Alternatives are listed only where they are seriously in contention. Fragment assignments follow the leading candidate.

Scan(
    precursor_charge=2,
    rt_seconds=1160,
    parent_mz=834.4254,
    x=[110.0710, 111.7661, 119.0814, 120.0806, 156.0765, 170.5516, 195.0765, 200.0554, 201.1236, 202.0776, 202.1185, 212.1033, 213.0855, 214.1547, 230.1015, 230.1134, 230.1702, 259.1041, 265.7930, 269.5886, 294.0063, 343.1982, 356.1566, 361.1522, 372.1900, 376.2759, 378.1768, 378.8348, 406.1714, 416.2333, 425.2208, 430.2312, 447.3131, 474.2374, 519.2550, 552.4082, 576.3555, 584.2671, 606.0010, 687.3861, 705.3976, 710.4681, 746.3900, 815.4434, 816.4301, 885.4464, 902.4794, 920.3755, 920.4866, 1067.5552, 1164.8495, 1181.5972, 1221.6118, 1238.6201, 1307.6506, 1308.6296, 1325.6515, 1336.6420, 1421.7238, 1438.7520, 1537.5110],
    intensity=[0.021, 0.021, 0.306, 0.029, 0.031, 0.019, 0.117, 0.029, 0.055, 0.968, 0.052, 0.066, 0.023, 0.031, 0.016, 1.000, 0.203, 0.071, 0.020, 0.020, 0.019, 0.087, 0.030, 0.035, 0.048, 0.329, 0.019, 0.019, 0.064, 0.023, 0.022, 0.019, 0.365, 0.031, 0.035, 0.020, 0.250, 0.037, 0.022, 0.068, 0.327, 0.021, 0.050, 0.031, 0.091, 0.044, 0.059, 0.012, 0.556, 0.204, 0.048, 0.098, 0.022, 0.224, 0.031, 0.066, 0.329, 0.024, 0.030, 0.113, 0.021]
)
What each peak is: 376.2759 -> y1 +K(tmt) | 447.3131 -> y2 +A | 576.3555 -> y3 +E | 705.3976 -> y4 +E | 920.4866 -> y6 +SQ | 1067.5552 -> y7 +F | 1181.5972 -> y8 +N | 1238.6201 -> y9 +G | 1325.6515 -> y10 +S | 230.1134 -> b2 +TQ | 343.1982 -> b3 +I | 430.2312 -> b4 +S | 687.3861 -> y4-H2O | 815.4434 -> y5-H2O | 816.4301 -> y5-NH3 | 902.4794 -> y6-H2O | 1307.6506 -> y10-H2O | 1308.6296 -> y10-NH3 | 212.1033 -> b2-H2O | 213.0855 -> b2-NH3 | 584.2671 -> b6-NH3 | 202.1185 -> a2 | 201.1236 -> internal IS | 259.1041 -> internal SGN | 372.1900 -> internal ISGN | 406.1714 -> internal SGNF | 120.0806 -> immonium F | 230.1702 -> cleaved tag
Best candidate: TQISGNFSQEEAK(tmt)
Certainty: secure
Modified residues: a TMT 6/10/11-plex tag on K13; Precursor mass error: -0.2 ppm; Intensity explained: 68%; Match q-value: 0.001

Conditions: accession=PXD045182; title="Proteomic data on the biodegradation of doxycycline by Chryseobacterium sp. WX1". Material from Chryseobacterium sp. P567 was analysed. The sample: strain: WX1; material: cells; time: 24 h; medium: doxycycline degradation medium. Proteolytic enzyme: trypsin. For these measurements the instrument was Orbitrap Exploris 480 and fragmentation was done by HCD.